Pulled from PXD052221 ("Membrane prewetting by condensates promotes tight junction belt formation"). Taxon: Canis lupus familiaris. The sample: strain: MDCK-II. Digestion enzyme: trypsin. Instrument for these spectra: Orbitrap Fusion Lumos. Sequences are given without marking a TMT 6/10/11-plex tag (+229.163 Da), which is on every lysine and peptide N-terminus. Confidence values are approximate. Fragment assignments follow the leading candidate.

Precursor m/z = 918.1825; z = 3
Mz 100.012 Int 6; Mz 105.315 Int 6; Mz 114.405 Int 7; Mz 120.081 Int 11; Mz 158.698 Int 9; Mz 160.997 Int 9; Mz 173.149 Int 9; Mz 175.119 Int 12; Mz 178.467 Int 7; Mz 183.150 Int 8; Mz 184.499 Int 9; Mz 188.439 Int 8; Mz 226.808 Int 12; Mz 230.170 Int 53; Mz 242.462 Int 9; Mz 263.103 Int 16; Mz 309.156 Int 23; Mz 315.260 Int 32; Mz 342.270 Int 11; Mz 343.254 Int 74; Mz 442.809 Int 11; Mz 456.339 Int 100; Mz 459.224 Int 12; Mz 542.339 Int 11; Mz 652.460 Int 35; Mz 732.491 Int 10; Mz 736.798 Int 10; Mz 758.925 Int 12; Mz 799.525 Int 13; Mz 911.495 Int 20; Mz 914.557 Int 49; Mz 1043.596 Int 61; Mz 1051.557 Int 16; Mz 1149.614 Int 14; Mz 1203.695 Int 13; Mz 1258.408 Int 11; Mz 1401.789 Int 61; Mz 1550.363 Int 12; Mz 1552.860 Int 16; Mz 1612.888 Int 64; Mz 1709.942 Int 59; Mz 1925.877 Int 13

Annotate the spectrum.
175.119 → y1+ +R
732.491 → y4+ +SLK
1203.695 → y8+
1401.789 → y10+ +PT
1612.888 → y12+ +PN
1709.942 → y13+ +P
343.254 → b1+ +I
456.339 → b2+ +L
652.460 → b4+ +PV
799.525 → b5+ +F
914.557 → b6+ +D
1043.596 → b7+ +E
315.260 → a1+
263.103 → internal FD
309.156 → internal PPN
459.224 → internal PVFD
120.081 → immonium F
230.170 → cleaved tag

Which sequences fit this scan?
ILPVFDEPPNPTNVEESLKR
Conf.: 0.99

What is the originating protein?
Tropomodulin 2 (TMOD2, A0A8C0TN49), residues 173 to 192; it is shared, with other genes numbering 1.

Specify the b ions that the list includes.
b1, b2, b4, b5, b6 and b7.

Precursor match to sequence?
The theoretical value, m/z 918.1810, yields a relative error of +1.6 ppm.

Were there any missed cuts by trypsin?
Missed cleavage count: 1; located after K19.